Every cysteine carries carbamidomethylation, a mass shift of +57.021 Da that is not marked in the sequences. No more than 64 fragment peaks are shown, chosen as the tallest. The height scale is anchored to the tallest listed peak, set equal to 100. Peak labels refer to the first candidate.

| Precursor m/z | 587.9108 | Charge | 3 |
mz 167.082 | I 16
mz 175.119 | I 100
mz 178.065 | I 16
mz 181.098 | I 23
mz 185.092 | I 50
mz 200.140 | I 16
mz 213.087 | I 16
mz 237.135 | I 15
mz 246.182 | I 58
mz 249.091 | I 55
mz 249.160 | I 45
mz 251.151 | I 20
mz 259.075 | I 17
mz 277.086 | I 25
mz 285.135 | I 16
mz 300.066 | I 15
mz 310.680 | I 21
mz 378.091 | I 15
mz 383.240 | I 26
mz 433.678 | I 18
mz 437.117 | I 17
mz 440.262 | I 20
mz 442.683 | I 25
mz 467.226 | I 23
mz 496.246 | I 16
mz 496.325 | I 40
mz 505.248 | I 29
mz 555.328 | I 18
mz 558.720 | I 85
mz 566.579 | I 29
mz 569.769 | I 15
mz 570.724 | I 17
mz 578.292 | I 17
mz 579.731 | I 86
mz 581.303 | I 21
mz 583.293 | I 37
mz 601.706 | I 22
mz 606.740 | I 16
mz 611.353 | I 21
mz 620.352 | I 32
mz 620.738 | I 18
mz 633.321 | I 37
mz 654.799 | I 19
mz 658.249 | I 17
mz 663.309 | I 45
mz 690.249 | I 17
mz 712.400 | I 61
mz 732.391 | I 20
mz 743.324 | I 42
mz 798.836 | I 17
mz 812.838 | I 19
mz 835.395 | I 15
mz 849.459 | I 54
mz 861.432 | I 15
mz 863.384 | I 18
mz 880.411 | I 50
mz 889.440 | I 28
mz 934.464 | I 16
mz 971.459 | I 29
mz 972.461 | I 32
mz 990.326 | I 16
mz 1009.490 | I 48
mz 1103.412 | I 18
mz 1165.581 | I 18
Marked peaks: {"b2-64": 213.09, "y2": 246.18, "a2": 249.09, "b2-18": 259.08, "b2": 277.09, "CCG internal": 378.09, "y3": 383.24, "b3": 437.12, "HTDL internal": 467.23, "y8-18(2+)": 496.25, "y4": 496.33, "y8(2+)": 505.25, "precursor-64(3+)": 566.58, "y10(2+)": 583.29, "y5": 611.35, "y11-17(2+)": 654.80, "y11(2+)": 663.31, "b11(2+)": 690.25, "y6": 712.40, "y12(2+)": 743.32, "y13-18(2+)": 798.84, "y7": 849.46, "y8": 1009.49, "y10": 1165.58}
ID: M[Oxidation]ECCGVCHTDLHVK
Confidence: 0.99
Modifications: oxidation on M1
Formula: C69H112N22O24S4
Theoretical neutral mass: 1760.7103 Da
Precursor mass error: +0.2 ppm
Matched intensity: 41%
Bonds covered: 10 of 13
Neutral mass: 1760.711 Da
Order not shown by the fragments: M1-E2, G5-V6, V13-K14

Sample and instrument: Digestion was done with trypsin. Setup: Orbitrap Exploris 480, HCD.